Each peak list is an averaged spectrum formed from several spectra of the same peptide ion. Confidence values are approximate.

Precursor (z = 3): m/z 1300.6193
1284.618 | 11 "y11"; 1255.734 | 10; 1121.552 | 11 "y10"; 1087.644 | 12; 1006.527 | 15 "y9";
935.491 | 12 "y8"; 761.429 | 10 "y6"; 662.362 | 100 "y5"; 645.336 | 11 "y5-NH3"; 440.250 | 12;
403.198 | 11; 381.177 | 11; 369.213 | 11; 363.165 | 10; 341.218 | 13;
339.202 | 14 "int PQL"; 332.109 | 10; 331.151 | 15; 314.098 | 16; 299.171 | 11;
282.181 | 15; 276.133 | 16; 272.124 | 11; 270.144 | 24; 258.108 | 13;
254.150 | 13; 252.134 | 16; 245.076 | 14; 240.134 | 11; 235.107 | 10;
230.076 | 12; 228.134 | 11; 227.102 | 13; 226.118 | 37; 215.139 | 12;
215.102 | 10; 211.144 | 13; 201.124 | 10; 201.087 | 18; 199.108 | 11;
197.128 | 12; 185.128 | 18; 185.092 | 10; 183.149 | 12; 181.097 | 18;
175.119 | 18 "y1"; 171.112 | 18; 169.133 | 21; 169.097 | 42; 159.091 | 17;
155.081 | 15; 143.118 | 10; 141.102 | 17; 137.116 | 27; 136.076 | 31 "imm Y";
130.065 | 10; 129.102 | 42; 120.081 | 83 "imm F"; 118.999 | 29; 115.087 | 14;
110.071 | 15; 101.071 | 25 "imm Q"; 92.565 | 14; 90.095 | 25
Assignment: AKTLVYCSEGSPEGFNPQLFTSGTTYDASSVPLYNR (confidence 60%)

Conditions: This one is from Escherichia coli. Fragmentation by HCD.